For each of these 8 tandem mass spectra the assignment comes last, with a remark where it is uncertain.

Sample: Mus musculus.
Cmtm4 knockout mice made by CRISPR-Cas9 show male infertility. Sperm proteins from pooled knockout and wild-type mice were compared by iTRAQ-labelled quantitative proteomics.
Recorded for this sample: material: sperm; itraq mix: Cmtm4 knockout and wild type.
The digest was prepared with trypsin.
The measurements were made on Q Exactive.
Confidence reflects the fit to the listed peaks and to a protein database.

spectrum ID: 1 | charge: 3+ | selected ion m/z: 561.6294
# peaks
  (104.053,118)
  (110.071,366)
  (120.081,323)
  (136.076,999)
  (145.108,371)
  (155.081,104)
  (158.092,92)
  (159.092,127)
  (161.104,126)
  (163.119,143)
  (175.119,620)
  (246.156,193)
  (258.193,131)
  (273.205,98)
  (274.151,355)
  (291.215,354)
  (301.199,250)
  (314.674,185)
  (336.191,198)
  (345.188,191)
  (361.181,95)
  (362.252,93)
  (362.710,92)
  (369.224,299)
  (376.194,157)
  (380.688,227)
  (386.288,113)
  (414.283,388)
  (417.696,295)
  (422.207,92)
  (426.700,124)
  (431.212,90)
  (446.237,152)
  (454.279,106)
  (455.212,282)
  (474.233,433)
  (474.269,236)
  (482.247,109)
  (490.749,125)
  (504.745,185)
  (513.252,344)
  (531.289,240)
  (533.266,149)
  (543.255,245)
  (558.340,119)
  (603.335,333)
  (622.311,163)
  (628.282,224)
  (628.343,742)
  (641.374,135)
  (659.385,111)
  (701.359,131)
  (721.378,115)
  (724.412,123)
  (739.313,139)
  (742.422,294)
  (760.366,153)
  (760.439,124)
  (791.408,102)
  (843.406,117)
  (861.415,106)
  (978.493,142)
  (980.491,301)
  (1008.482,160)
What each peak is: -
Best hit: unknown

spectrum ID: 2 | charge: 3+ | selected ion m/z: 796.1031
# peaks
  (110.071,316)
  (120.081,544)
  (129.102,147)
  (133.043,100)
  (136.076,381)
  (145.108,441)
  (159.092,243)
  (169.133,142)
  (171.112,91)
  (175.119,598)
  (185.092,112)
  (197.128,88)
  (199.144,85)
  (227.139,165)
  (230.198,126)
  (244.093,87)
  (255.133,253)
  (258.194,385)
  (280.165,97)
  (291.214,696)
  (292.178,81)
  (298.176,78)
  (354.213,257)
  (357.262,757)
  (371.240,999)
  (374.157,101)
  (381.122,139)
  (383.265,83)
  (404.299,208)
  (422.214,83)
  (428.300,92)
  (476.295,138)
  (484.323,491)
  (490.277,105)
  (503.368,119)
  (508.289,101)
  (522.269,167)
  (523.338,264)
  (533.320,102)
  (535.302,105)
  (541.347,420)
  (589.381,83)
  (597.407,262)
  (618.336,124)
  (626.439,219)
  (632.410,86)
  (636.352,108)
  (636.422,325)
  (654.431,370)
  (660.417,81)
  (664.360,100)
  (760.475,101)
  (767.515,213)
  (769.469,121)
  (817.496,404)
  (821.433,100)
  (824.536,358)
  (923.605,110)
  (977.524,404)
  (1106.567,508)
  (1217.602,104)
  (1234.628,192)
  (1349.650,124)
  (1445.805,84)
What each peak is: {"y1": 175.119, "y3": 371.240, "y4": 484.323, "y5": 597.407, "y6": 760.475, "y7": 817.496, "y8": 977.524, "y9": 1106.567, "y10": 1234.628, "y11": 1349.650, "b1": 258.194, "b2": 357.262, "b4": 541.347, "b5": 654.431, "b6": 767.515, "b7": 824.536, "b8": 923.605, "y3-NH3": 354.213, "y10-NH3": 1217.602, "b4-H2O": 523.338, "b5-H2O": 636.422, "a1": 230.198, "a5": 626.439, "internal-VP-CO": 169.133, "internal-IG": 171.112, "internal-PS": 185.092, "internal-VP": 197.128, "internal-N(deam)Q": 244.093, "internal-PSI-H2O": 280.165, "internal-PSI": 298.176, "internal-C(cam)GY": 381.122, "internal-IIGV": 383.265, "imm(C(cam))": 133.043, "imm(Y)": 136.076, "whole tag": 145.108}
Best hit: (itraq4)-IVPSIIGVNN(deam)QEC(cam)GYILPVR [0.95]

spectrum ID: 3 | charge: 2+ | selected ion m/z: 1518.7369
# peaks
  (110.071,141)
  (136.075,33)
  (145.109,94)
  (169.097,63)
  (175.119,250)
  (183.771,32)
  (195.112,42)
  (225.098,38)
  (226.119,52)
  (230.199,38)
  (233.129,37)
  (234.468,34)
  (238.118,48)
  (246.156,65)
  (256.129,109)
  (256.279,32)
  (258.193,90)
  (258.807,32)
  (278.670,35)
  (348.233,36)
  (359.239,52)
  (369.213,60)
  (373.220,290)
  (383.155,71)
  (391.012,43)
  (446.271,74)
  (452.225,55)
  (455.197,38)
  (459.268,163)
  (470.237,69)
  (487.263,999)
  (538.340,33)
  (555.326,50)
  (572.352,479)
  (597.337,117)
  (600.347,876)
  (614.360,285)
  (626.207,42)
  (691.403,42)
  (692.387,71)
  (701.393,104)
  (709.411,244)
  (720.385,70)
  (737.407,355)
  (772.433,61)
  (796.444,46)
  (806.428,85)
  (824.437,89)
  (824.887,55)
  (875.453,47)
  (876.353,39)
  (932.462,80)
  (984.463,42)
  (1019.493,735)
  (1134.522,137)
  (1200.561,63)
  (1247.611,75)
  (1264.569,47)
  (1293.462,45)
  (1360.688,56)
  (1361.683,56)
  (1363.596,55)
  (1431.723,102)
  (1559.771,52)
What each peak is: {"y1": 175.119, "y2": 246.156, "y3": 359.239, "y4": 446.271, "y6": 614.360, "y7": 701.393, "y8": 772.433, "y9": 932.462, "y10": 1019.493, "y11": 1134.522, "y12": 1247.611, "y13": 1360.688, "y14": 1431.723, "y15": 1559.771, "b1": 258.193, "b2": 373.220, "b3": 487.263, "b4": 600.347, "b5": 737.407, "b6": 824.437, "b7": 984.463, "y6-NH3": 597.337, "b3-NH3": 470.237, "b5-NH3": 720.385, "b6-H2O": 806.428, "a1": 230.199, "a3": 459.268, "a4": 572.352, "a5": 709.411, "a6": 796.444, "internal-PA": 169.097, "internal-HS": 225.098, "internal-ASP-H2O": 238.118, "internal-ASP": 256.129, "internal-PASL": 369.213, "internal-NLHS": 452.225, "imm(H)": 110.071, "whole tag": 145.109, "y13 M+1": 1361.683}
Best hit: (itraq4)-LDNLHSC(cam)FC(cam)ALQALIDSC(cam)ASPASLAR as its M+2 isotope [0.99]

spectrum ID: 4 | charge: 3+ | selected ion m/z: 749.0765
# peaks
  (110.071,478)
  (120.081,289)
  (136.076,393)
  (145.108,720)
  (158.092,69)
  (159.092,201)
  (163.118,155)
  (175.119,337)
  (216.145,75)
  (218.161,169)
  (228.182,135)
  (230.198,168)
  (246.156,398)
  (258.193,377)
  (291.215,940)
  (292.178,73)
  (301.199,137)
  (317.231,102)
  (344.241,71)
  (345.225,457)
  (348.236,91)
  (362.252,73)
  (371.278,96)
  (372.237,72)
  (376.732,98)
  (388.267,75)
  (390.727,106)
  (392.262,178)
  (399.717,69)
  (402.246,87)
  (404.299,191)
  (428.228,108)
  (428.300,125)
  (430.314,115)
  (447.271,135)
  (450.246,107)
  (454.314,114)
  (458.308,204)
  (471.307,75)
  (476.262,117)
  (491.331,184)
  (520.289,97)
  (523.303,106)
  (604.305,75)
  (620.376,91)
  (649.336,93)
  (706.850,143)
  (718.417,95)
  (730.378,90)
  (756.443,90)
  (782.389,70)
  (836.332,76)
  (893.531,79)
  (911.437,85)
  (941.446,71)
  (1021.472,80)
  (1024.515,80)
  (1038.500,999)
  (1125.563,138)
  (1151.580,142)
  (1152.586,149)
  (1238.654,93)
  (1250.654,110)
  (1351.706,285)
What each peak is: {"y1": 291.215, "y2": 404.299, "y3": 491.331, "y4": 620.376, "y10++": 718.417, "b1": 258.193, "b8++": 649.336, "b9++": 706.850, "a1": 230.198, "internal-DSK(itraq4)E": 604.305, "imm(Y)": 136.076, "imm(W)": 159.092, "whole tag": 145.108}
Best hit: (itraq4)-IYWSDSK(itraq4)EDVIESIK(itraq4) as its M+1 isotope [0.99]

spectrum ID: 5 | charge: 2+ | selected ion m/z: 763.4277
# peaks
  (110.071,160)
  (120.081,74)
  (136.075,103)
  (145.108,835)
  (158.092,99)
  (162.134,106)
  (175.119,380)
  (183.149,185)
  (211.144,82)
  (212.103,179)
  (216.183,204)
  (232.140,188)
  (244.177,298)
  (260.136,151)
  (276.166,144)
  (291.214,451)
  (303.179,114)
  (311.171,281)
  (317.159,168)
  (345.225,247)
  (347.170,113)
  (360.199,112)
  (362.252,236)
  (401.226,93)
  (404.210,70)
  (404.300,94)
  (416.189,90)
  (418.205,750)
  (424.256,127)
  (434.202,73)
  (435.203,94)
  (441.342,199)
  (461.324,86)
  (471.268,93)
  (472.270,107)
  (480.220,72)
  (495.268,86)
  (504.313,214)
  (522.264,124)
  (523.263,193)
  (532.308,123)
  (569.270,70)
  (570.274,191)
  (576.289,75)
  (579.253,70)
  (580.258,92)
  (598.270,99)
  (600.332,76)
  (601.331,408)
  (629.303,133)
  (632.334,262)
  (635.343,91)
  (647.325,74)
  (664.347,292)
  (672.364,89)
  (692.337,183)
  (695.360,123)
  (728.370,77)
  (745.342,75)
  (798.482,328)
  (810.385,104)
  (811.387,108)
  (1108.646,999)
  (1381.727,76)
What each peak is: {"y1": 175.119, "y2": 276.166, "y7": 798.482, "y10": 1108.646, "b1": 232.140, "b2": 303.179, "b3": 418.205, "b5": 629.303, "b6": 728.370, "y1-NH3": 158.092, "internal-PNV": 311.171, "internal-PNVI": 424.256, "internal-PNVPN": 522.264, "whole tag": 145.108}
Best hit: (itraq4)-SADPNVPNVIVTR [0.99]

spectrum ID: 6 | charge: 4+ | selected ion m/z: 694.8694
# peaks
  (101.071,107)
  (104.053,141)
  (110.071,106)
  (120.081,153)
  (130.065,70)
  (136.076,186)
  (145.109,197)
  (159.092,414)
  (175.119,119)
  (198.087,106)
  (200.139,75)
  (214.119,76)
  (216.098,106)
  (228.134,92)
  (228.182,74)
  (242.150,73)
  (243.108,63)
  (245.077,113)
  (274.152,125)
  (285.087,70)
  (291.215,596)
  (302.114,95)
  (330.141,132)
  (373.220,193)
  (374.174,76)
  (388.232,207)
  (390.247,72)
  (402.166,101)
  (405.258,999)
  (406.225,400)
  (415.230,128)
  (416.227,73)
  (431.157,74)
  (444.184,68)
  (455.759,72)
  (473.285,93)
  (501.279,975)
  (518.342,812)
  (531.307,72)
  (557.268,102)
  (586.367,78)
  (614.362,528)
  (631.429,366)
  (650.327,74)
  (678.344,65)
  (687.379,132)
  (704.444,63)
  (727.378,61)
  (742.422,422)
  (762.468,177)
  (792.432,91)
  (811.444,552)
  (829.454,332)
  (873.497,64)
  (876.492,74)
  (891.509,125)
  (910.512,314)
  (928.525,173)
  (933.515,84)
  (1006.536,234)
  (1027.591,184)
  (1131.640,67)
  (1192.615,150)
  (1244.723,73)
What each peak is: {"y1": 291.215, "y2": 405.258, "y3": 518.342, "y4": 631.429, "y5": 762.468, "y6": 891.509, "y7": 1006.536, "y8": 1192.615, "b1": 274.152, "b2": 373.220, "b3": 501.279, "b4": 614.362, "b5": 742.422, "b6": 829.454, "b7": 928.525, "b8": 1027.591, "y2-NH3": 388.232, "y6-H2O": 873.497, "b6-H2O": 811.444, "b7-H2O": 910.512, "a3": 473.285, "a4": 586.367, "internal-QS-H2O": 198.087, "internal-VQ-CO": 200.139, "internal-VN": 214.119, "internal-QS": 216.098, "internal-VQ": 228.134, "internal-QL": 242.150, "internal-QN": 243.108, "internal-DE": 245.077, "internal-WD": 302.114, "internal-NSQ": 330.141, "internal-EML": 374.174, "internal-WDE": 431.157, "internal-NSQN": 444.184, "imm(Q)": 101.071, "imm(M)": 104.053, "imm(W)": 159.092, "whole tag": 145.109}
Best hit: (itraq4)-EVQLQSVVNSQNLWDEMLLNK(itraq4) as its M+1 isotope [0.95]

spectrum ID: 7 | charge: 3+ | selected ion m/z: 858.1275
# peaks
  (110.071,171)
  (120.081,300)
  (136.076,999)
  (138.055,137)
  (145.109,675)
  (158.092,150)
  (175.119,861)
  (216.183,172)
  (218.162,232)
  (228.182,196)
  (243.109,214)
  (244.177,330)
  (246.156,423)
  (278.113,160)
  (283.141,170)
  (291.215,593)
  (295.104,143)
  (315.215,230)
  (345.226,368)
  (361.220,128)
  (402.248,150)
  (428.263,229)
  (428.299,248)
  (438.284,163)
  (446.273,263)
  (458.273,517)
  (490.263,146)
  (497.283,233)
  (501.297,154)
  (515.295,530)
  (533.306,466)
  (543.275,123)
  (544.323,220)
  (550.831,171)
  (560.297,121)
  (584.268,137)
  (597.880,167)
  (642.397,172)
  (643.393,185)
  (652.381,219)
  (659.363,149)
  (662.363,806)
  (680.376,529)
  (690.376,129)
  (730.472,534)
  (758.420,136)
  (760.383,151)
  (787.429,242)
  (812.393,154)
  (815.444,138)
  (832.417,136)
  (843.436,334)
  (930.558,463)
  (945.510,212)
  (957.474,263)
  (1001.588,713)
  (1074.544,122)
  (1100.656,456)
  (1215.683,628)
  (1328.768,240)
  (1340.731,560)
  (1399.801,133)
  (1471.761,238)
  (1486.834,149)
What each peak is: {"y1": 175.119, "y3": 361.220, "y4": 458.273, "y5": 730.472, "y7": 930.558, "y8": 1001.588, "y8++": 501.297, "y9": 1100.656, "y9++": 550.831, "y10": 1215.683, "y11": 1328.768, "y12": 1399.801, "y13": 1486.834, "b1": 246.156, "b2": 345.226, "b3": 446.273, "b4": 533.306, "b5": 680.376, "b6": 843.436, "b7": 957.474, "y1-NH3": 158.092, "b3-H2O": 428.263, "b4-H2O": 515.295, "b5-H2O": 662.363, "a1": 218.162, "a5": 652.381, "a6": 815.444, "internal-NQ": 243.109, "internal-YN": 278.113, "internal-EK(itraq4)": 402.248, "internal-AAEK(itraq4)": 544.323, "imm(F)": 120.081, "imm(Y)": 136.076, "whole tag": 145.109}
Best hit: (itraq4)-TVTSFYNQSAIDVAAEK(itraq4)PSVR as its M+1 isotope [0.99]

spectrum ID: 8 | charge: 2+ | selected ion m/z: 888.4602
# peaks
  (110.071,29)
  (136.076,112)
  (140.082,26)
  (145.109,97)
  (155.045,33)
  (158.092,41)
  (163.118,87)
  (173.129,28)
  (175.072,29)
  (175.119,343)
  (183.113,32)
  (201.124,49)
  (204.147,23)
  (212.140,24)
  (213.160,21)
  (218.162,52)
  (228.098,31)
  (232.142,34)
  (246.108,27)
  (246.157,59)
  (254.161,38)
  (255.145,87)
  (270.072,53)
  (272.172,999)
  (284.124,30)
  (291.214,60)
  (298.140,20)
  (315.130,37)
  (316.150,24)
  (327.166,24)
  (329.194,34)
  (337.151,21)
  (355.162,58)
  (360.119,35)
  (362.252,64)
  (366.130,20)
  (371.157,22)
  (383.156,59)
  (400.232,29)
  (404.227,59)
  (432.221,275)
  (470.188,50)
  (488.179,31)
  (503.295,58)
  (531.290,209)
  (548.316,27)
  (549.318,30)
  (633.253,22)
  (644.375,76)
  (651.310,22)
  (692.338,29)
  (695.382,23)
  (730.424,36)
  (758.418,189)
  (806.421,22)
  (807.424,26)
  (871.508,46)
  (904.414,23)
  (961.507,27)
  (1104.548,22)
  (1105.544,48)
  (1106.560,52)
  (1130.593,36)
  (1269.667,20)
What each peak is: {"y1": 175.119, "y2": 272.172, "y6": 692.338, "y8": 904.414, "b1": 246.157, "b3": 432.221, "b4": 531.290, "b5": 644.375, "b6": 758.418, "b7": 871.508, "y1-NH3": 158.092, "y2-H2O": 254.161, "y2-NH3": 255.145, "a1": 218.162, "a3": 404.227, "a4": 503.295, "a6": 730.424, "internal-VL": 213.160, "internal-PDA": 284.124, "internal-PDAYAD": 633.253, "imm(Y)": 136.076, "whole tag": 145.109}
Best hit: (itraq4)-TGEVLNIPDAYADPR as its M+1 isotope [0.99]